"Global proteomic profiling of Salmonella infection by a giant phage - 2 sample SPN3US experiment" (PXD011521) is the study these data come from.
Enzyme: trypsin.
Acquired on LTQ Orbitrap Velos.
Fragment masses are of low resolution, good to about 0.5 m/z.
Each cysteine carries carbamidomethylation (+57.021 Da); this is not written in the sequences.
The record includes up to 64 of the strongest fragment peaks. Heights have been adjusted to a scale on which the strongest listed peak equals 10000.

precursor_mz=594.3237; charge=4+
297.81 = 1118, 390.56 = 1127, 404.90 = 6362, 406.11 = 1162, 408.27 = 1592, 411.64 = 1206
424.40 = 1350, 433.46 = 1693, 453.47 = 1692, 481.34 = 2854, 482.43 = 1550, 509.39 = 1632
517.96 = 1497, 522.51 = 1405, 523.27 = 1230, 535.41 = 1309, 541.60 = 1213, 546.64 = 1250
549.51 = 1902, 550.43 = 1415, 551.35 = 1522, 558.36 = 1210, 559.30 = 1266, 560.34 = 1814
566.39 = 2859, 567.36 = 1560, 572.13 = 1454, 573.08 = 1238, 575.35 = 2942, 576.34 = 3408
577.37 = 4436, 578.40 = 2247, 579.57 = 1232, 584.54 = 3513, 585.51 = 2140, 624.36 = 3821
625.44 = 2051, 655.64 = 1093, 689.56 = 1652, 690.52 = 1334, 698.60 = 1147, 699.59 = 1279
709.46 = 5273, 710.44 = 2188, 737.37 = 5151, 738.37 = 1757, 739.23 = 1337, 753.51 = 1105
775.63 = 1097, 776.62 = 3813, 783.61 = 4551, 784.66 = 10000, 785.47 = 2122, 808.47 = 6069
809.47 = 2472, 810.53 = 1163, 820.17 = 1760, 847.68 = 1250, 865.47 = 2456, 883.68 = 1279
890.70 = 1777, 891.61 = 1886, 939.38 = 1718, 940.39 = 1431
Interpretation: RPQVLDIPYLLSIQLDSFQK as its M+1 isotope, probability 0.65 / RPQVLDIPYLLSIQ[+0.9840]LDSFQK, probability 0.05 / none of these, probability 0.30
Ions assigned (best match):
mz,ion
709.46,b(6)
737.37,y(6)
577.37,b(5)-NH3
624.36,y(5)
776.62,y(13)++
566.39,a(5)
481.34,b(4)
865.47,y(7)
578.40,b(5)-NH3 isotope
710.44,b(6) isotope
625.44,y(5) isotope
891.61,a(8)
890.70,y(15)++
738.37,y(6) isotope
433.46,y(7)++
509.39,y(4)
698.60,b(12)++
297.81,b(5)++